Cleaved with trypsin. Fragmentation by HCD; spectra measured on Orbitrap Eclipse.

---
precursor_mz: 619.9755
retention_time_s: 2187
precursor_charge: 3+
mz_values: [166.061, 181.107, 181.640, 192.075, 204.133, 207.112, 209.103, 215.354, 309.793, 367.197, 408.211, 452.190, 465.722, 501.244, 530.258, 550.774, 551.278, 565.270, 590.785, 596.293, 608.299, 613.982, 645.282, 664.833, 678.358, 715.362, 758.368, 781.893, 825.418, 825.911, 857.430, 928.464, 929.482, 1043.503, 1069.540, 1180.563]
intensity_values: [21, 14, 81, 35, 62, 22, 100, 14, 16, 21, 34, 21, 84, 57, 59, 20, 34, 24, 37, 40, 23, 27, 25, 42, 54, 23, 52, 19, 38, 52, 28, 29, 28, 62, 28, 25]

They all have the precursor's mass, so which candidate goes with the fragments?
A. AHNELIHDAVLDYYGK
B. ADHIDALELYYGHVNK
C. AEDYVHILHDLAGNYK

Option A, AHNELIHDAVLDYYGK. Matched b and y fragment ions: 20 for A, 0 for B and 0 for C.

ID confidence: 99%
Peaks accounted for: 181.107: a2, 204.133: y2, 209.103: b2, 367.197: y3, 408.211: b7(2+), 452.190: b4, 465.722: b8(2+), 501.244: b9(2+), 530.258: y4, 550.774: b10(2+), 565.270: b5, 590.785: y10(2+), 596.293: y15(3+), 645.282: y5, 664.833: b12(2+), 678.358: b6, 758.368: y6, 825.418: y14(2+), 857.430: y7, 928.464: y8, 1043.503: y9, 1180.563: y10